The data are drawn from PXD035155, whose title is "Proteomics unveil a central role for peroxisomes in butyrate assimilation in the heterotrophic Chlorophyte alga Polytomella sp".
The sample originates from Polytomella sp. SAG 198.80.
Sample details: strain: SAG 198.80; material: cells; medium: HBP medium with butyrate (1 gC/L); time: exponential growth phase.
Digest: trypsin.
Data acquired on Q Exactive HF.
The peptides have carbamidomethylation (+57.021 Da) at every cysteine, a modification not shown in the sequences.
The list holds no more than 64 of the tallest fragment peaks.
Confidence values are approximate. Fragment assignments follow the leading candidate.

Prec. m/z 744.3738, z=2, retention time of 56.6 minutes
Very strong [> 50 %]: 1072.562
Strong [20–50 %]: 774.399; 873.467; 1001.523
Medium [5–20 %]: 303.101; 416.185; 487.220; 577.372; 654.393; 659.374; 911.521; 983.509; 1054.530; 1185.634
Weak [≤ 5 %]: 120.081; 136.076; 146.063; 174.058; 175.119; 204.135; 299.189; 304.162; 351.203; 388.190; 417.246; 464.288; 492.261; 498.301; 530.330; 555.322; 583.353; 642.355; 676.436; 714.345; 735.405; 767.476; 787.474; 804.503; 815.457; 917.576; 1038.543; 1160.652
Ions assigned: a1 at 146.06, b1 at 174.06, y1 at 175.12, b2 at 303.10, y2 at 304.16, a3 at 388.19, b3 at 416.19, y3 at 417.25, b4 at 487.22, y8-H2O++ at 492.26, y4 at 530.33, y5 at 659.37, b6 at 714.35, y6 at 774.40, y7 at 873.47, y8-H2O at 983.51, y8 at 1001.52, y9 at 1072.56
Candidate: [Acetyl]-MEIAQVDEIIER
Conf.: 0.99
Mass error: -0.5 ppm
Matched intensity: 77%
Measured neutral mass: 1486.733 Da
Order taken from the database: none